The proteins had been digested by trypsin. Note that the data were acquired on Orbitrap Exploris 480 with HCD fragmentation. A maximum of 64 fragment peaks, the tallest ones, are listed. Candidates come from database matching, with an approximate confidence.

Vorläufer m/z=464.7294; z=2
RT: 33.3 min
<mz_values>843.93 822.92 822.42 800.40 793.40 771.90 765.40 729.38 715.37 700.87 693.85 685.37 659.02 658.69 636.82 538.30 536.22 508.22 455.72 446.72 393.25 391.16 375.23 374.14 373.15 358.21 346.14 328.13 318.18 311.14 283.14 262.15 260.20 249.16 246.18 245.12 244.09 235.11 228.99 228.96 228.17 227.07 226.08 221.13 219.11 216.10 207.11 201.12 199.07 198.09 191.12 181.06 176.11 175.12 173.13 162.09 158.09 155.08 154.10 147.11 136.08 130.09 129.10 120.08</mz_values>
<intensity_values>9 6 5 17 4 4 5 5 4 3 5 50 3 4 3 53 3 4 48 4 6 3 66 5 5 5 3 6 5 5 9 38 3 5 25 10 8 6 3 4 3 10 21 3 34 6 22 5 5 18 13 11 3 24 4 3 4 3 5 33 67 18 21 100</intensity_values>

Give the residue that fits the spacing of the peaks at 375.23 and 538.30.
The two peaks differ by 163.07; this matches tyrosine (Y), residue mass 163.06.

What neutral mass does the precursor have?
Mass (neutral) 927.444 Da, computed as (m/z − 1.00728) × 2.

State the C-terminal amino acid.
Arginine, symbol R.

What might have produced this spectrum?
1. QDFYLSR (confidence 99%)

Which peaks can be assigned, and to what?
120.08 (F immonium); 136.08 (Y immonium); 158.09 (y1-NH3); 173.13 (int(LS-CO)); 175.12 (y1); 201.12 (int(LS)); 216.10 (a2); 226.08 (b2-H2O); 227.07 (b2-NH3); 244.09 (b2); 245.12 (y2-NH3); 262.15 (y2); 283.14 (int(FY-CO)); 311.14 (int(FY)); 358.21 (y3-NH3); 373.15 (b3-H2O); 375.23 (y3); 391.16 (b3); 455.72 (precursor-H2O 2+); 536.22 (b4-H2O); 538.30 (y4); 685.37 (y5); 800.40 (y6)

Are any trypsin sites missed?
Zero missed sites.